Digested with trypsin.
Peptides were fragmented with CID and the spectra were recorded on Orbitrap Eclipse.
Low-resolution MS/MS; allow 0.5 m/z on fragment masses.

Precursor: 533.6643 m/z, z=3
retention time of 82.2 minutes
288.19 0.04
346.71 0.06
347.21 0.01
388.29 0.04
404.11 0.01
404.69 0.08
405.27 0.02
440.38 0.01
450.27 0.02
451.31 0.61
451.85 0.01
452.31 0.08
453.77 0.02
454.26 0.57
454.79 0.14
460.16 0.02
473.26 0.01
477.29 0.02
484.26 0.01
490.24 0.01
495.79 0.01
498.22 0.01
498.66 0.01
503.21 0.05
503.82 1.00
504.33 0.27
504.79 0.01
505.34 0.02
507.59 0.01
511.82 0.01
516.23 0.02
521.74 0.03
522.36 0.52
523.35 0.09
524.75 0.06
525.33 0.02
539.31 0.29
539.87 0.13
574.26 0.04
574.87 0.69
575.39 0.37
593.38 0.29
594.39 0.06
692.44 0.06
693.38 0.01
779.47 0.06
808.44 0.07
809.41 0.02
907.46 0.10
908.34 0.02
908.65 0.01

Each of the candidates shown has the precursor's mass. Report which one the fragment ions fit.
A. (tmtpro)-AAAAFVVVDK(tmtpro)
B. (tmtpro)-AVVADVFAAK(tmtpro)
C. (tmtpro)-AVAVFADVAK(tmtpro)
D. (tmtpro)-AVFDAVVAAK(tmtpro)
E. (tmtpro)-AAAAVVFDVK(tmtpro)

The answer is D.

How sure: 0.95
Peak labels: 451.31 (y1+ +K(tmtpro)), 522.36 (y2+ +A), 593.38 (y3+ +A), 692.44 (y4+ +V), 346.71 (y4++), 808.44 (b5+), 404.69 (b5++), 907.46 (b6+ +V), 454.26 (b6++), 503.82 (b7++ +V), 539.31 (b8++ +A), 574.87 (b9++ +A), 523.35 (y2+ 13C), 693.38 (y4+ 13C), 809.41 (b5+ 13C), 908.34 (b6+ 13C)